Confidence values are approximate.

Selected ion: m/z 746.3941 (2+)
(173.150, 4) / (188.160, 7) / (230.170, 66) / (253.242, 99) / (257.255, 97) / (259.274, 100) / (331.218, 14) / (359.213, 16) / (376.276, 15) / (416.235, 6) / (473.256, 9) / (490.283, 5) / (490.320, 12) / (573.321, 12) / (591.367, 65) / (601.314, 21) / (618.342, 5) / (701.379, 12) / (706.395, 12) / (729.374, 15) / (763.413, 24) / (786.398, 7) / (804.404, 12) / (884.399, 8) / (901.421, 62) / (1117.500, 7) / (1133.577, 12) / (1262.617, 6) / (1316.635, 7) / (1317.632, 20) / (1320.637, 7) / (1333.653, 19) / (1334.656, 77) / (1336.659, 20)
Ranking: {"[TMT6plex]-EGGQQGN[Deamidated]TNK[TMT6plex]": 0.99}
Explained intensity: 44%
Bonds covered: 9 of 9
Species: Mytilus galloprovincialis
Measured neutral mass: 1490.774 Da
Ion assignments: y1 at 376.28, y2 at 490.32, y3 at 591.37, y4 at 706.40, y5 at 763.41, y9 at 1133.58, b1 at 359.21, b2 at 416.24, b3 at 473.26, b4 at 601.31, b5 at 729.37, b6 at 786.40, b7 at 901.42, b7-NH3 at 884.40, a1 at 331.22, a4 at 573.32, a5 at 701.38, cleaved tag at 230.17

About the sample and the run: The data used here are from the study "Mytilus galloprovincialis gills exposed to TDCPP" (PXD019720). Taxonomy: Mytilus galloprovincialis. Recorded for this sample: run type: fraction series; material: gills; mixed conditions: control, solvent control (acetone) and TDCPP 10 µg/L at 7 and 28 days; extract: high pH reversed-phase peptide fraction; fraction: fraction 1. Protease used: trypsin. The peptides were measured on LTQ Orbitrap Elite.